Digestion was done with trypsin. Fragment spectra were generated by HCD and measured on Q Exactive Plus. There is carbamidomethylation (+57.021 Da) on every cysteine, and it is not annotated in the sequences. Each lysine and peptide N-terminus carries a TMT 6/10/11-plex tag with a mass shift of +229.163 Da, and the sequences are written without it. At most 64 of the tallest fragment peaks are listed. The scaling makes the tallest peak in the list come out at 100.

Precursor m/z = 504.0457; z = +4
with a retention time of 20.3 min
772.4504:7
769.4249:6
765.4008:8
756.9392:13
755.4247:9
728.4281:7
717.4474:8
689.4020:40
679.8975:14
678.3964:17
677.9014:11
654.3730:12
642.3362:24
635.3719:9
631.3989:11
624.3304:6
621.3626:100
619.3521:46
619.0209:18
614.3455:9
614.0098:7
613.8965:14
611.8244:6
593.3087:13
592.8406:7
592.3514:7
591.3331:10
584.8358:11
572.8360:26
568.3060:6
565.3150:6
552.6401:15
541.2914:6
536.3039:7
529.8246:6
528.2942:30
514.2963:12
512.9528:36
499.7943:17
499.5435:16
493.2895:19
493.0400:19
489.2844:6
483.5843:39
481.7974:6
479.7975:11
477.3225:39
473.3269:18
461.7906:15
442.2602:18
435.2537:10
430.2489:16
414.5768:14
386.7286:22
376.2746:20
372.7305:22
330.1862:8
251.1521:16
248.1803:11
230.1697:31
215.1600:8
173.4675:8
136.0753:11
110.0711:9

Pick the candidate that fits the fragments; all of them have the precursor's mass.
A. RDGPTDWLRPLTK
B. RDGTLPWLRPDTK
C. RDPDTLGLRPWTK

B fits best. Matched b and y ions: 7 for A, 20 for B and 5 for C.

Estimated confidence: very strong, 99%
Annotation:
230.17 cleaved tag
251.15 b2(2+)
330.19 b4(2+)
376.27 y1
386.73 b5(2+)
414.58 y8(3+)
435.25 b6(2+)
442.26 b9(3+)
477.32 y2
479.80 y6(2+)
499.54 precursor-18(4+)
499.79 precursor-17(4+)
512.95 b11(3+)
528.29 b7(2+)
541.29 b3-17
572.84 y7(2+)
584.84 b8(2+)
592.35 y3
621.36 y8(2+)
642.34 b4-17
654.37 b9-17(2+)
677.90 y9(2+)
689.40 y4
728.43 y10(2+)
755.42 b5-17
756.94 y11(2+)
765.40 int. PWLRPD
772.45 b5